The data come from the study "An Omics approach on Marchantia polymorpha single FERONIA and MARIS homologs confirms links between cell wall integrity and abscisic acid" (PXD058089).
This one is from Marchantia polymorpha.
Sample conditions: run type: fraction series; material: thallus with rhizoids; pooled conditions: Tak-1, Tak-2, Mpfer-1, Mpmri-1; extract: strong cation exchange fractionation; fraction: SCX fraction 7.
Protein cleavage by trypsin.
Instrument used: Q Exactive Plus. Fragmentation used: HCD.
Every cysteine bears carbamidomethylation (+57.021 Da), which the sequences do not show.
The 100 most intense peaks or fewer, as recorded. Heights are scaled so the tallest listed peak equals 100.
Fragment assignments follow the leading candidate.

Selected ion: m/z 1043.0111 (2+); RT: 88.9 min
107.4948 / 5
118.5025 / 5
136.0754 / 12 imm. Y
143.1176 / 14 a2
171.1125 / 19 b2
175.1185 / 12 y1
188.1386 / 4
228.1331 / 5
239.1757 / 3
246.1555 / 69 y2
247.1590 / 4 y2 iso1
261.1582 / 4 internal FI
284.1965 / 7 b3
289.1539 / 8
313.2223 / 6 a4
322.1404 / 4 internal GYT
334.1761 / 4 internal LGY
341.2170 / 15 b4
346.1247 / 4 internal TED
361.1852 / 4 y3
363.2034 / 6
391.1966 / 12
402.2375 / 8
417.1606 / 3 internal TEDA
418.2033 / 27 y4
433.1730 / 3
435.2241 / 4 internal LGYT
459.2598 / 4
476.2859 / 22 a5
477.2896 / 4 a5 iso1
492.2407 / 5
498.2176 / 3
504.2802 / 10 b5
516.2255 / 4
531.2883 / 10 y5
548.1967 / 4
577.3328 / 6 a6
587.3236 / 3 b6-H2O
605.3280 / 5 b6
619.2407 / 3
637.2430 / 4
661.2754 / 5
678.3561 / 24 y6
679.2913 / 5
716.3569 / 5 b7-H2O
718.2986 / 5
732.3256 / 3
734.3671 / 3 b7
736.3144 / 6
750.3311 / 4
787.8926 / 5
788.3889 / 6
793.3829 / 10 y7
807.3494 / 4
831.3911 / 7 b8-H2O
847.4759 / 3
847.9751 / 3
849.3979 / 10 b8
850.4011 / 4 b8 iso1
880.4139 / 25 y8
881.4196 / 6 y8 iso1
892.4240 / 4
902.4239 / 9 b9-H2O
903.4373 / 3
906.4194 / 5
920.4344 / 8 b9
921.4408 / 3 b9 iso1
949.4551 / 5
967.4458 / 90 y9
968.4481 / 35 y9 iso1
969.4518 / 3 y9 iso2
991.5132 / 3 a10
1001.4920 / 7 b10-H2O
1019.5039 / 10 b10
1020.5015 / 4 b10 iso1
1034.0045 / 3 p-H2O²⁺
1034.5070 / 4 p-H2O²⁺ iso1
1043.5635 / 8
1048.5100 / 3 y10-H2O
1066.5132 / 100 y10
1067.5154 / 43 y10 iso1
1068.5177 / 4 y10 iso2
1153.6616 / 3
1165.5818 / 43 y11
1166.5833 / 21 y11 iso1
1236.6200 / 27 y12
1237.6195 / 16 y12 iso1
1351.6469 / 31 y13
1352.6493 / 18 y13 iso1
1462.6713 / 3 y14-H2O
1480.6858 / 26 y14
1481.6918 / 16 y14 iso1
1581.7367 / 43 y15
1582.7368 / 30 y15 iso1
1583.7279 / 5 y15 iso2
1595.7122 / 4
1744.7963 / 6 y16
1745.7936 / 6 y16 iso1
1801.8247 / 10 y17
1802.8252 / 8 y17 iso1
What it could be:
1. GILGYTEDAVVSSDFIGDAR [firm, 99%]
Modifications: none
Monoisotopic mass: 2084.0062 Da
Precursor error: +0.7 ppm
Intensity explained: 86%
Cleavages seen: 18 of 19
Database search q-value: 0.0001